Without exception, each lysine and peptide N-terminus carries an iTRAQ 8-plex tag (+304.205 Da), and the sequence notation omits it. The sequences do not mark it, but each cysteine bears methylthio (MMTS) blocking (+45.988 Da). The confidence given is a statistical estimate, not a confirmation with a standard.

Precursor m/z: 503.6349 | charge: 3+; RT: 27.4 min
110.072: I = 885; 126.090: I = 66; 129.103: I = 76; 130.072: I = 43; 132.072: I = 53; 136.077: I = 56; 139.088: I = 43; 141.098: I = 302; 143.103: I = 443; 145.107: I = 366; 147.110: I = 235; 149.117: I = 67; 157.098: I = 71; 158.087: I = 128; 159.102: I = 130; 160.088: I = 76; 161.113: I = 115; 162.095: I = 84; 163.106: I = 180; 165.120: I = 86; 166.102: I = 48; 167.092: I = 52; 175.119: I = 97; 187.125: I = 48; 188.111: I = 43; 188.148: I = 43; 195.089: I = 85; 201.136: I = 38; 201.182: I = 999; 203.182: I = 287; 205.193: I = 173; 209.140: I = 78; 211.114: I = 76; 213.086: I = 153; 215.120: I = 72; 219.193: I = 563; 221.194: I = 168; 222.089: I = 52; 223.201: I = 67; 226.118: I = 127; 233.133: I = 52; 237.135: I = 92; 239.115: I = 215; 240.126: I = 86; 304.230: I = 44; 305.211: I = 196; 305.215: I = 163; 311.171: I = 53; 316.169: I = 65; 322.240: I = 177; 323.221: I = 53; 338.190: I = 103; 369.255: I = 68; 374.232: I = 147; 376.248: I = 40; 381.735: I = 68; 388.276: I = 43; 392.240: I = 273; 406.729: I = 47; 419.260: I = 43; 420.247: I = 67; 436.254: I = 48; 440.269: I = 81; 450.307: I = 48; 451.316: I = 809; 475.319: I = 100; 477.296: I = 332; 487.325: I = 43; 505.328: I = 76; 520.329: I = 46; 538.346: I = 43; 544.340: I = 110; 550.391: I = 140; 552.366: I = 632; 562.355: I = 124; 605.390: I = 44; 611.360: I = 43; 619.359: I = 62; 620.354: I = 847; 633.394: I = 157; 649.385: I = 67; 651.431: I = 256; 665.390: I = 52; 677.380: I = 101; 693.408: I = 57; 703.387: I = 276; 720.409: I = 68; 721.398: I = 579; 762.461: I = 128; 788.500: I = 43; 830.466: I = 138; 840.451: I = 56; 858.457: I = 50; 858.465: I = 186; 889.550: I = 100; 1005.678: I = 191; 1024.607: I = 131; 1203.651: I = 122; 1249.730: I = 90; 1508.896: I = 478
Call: SLDTHVTK
Chance of being right: 99%
Elemental formula: C52[13C]14H113N17[15N]2O20
Monoisotopic mass: 1507.8820 Da
Mass error: +0.6 ppm
Matched intensity: 34%
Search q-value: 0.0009
From protein: Tubulin--tyrosine ligase-like protein 12 (TTLL12, Q14166)
Residues: 426-433
Organism: Homo sapiens
Neutral mass: 1507.883 Da
Assigned peaks: 110.072 imm. H; 305.211 whole tag; 392.240 b1; 451.316 y1; 487.325 b2-H2O; 505.328 b2; 552.366 y2; 620.354 b3; 651.431 y3; 693.408 a4; 703.387 b4-H2O; 721.398 b4; 788.500 y4; 830.466 a5; 840.451 b5-H2O; 858.465 b5; 889.550 y5

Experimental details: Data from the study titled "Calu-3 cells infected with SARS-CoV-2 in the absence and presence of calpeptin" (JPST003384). Sample organism: Homo sapiens. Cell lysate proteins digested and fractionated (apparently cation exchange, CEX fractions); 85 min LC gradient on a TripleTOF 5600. Sample conditions: strain: Calu-3; material: cells. Digest: trypsin. Spectra from TripleTOF 5600.